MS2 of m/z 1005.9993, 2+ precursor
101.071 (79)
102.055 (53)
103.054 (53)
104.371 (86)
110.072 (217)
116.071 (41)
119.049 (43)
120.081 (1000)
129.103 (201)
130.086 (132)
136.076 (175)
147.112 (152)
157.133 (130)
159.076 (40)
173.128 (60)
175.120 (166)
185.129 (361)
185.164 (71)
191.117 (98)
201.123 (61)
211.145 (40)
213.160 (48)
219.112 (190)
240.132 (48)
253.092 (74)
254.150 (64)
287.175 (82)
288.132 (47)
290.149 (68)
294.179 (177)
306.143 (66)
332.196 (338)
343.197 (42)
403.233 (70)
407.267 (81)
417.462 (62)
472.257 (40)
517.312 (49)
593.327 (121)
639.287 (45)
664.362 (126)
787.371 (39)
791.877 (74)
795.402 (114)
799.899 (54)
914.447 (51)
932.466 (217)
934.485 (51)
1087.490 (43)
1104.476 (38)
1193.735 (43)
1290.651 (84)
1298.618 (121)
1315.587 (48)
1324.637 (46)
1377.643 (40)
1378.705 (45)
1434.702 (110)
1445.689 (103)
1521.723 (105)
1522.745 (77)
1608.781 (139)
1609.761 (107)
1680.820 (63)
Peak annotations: y1 = 147.112, y2 = 294.179, y3 = 407.267, y5 = 593.327, y6 = 664.362, y7 = 795.402, y8 = 932.466, y12 = 1290.651, y14 = 1434.702, y15 = 1521.723, y16 = 1608.781, b2 = 185.129, b3 = 332.196, b4 = 403.233, y1-H2O = 129.103, y1-NH3 = 130.086, y8-H2O = 914.447, b5-H2O = 472.257, a2 = 157.133, int. AS = 159.076, int. SI-CO = 173.128, int. AF-CO = 191.117, int. SI = 201.123, int. AF = 219.112, int. FAS-H2O = 288.132, int. AFA = 290.149, int. FAS = 306.143, Imm-E = 102.055, Imm-H = 110.072, Imm-F = 120.081
Rank 1: LAFASSGSGTSIHMAGELFK (99%)
PTMs: none; Calculated monoisotopic mass: 2009.9881 Da; Intensity explained: 67%; Backbone bonds with an ion: 13 of 19; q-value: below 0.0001; Organism: Bordetella bronchiseptica; Neutral mass: 2009.984 Da

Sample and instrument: Sample: Bordetella bronchiseptica. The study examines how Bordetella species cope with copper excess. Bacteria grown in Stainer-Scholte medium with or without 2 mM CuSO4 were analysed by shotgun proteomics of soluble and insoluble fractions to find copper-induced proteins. Experimental condition: material: cells; medium: Stainer-Scholte medium. Digestion protease: trypsin. Tandem mass spectra were obtained on Q Exactive.